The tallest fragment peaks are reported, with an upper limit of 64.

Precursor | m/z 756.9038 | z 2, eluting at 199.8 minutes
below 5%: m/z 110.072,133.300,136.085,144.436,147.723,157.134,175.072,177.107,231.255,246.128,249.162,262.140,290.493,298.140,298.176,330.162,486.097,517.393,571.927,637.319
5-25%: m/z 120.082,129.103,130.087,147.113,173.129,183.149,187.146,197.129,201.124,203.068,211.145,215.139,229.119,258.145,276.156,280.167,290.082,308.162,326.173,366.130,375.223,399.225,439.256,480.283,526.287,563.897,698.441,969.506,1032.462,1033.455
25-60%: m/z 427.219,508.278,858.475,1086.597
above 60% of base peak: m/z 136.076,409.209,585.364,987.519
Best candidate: (pyro)-QTLTVEC(cam)LPLVEK
Confidence: 0.99
Modifications: cyclisation to pyroglutamate on the N-terminus and carbamidomethylation on C7
Molecular formula: C67H113N15O22S
Monoisotopic mass: 1511.7905 Da
Mass error: +1.7 ppm
Bonds covered: 9 of 12
Stretches of unproven order: Q1-L3, P9-L10
Peak labels:
- 129.103: y1-H2O
- 130.087: y1-NH3
- 147.113: y1
- 173.129: internal TV-CO
- 183.149: internal LP-CO
- 187.146: internal TL-CO
- 197.129: internal TL-H2O
- 201.124: internal TV
- 211.145: internal LP
- 215.139: internal TL
- 229.119: internal VE
- 258.145: y2-H2O
- 276.156: y2
- 290.082: internal EC(cam)
- 298.176: a3
- 308.162: b3-H2O
- 326.173: b3
- 375.223: y3
- 399.225: a4
- 409.209: b4-H2O
- 427.219: b4
- 439.256: internal PLVE
- 508.278: b5-H2O
- 526.287: b5
- 585.364: y5
- 637.319: b6-H2O
- 698.441: y6
- 858.475: y7
- 969.506: y8-H2O
- 987.519: y8
- 1086.597: y9

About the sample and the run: The sample was prepared from Homo sapiens. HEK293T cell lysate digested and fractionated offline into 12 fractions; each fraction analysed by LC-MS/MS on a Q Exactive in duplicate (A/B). Experimental condition: strain: HEK293T; material: cells; method: Q Exactive, data-dependent MS/MS. The digestion used trypsin. Which fragmentation method? HCD.